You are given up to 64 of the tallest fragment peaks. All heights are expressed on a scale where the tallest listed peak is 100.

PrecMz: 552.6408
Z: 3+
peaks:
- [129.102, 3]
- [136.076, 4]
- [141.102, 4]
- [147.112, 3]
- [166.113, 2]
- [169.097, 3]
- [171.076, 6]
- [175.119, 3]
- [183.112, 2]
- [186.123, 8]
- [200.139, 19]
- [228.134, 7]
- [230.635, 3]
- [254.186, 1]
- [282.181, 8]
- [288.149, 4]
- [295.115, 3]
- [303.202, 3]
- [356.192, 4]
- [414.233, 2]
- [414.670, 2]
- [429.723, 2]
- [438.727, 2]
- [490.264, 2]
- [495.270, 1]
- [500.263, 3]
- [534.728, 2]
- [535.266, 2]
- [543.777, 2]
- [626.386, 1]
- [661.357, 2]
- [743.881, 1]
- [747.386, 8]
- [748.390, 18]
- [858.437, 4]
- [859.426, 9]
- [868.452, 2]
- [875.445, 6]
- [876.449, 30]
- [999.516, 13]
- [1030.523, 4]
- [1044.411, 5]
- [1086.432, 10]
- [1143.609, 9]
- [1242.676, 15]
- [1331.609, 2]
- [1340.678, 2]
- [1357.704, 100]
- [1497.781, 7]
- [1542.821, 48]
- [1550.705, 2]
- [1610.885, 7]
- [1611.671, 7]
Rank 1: LK(cam)DVLLQVDDERR (60%) / (cam)-LKDVLLQVDDERR (30%)
Protein match: Myosin-9 (MYH9, P35579)
Position in protein: 1844-1856
Species: Homo sapiens
Interpreted peaks, taking the likeliest candidate: y11 = 1357.704, y12 = 1542.821, internal QV-CO = 200.139, y10 = 1242.676, y9 = 1143.609, b2-NH3 = 282.181, internal QV = 228.134, y8 = 1030.523, y4^2 = 288.149, b2-H2O^2 = 141.102, y1 = 175.119, y3^2 = 230.635, y2^2 = 166.113, y11-NH3 = 1340.678, b3 = 414.233, b5 = 626.386

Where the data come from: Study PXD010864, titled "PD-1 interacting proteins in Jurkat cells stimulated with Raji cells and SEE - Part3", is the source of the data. The sample comes from Homo sapiens. Sample details: strain: Jurkat T cells with Raji B cells; material: cell lysate; extract: Strep-Tactin affinity purification of PD-1 complexes. Digestion enzyme: trypsin. Measurements were performed with Orbitrap Fusion Lumos as the instrument. Where isotope peaks gave a fragment's charge, it was converted to its singly charged m/z.